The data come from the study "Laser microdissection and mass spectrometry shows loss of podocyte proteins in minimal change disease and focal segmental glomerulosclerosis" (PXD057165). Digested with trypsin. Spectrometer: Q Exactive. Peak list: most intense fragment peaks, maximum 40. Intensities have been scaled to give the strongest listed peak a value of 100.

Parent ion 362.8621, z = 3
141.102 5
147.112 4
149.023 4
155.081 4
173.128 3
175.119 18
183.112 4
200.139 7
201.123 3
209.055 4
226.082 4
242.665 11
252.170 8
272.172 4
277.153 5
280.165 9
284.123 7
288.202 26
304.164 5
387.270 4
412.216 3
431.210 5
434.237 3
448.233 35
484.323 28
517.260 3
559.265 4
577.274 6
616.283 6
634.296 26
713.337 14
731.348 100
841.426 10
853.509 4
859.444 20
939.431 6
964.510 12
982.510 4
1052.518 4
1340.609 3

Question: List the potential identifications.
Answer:
#1 NLKPGEC[+57.0215]LR	high, 99%

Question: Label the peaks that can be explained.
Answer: internal PG 155.081 | y1 175.119 | a2 200.139 | internal PGE 284.123 | y2 288.202 | internal KPGE 412.216 | y3-NH3 431.210 | y3 448.233 | y4-H2O 559.265 | y4 577.274 | y5-H2O 616.283 | y5 634.296 | y6-H2O 713.337 | y6 731.348 | y7-H2O 841.426 | y7 859.444

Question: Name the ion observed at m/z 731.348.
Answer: Peak m/z 731.348 -> y6: the last 6 residues (PGECLR), charge 1+.

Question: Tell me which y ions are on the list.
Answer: y1, y2, y3, y4, y5, y6 and y7.

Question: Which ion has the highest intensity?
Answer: The ion y6 accounts for m/z 731.348: the last 6 residues (PGECLR), charge 1+.

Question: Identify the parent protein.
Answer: Galectin-1 (LGALS1, P09382), residues 11 to 19.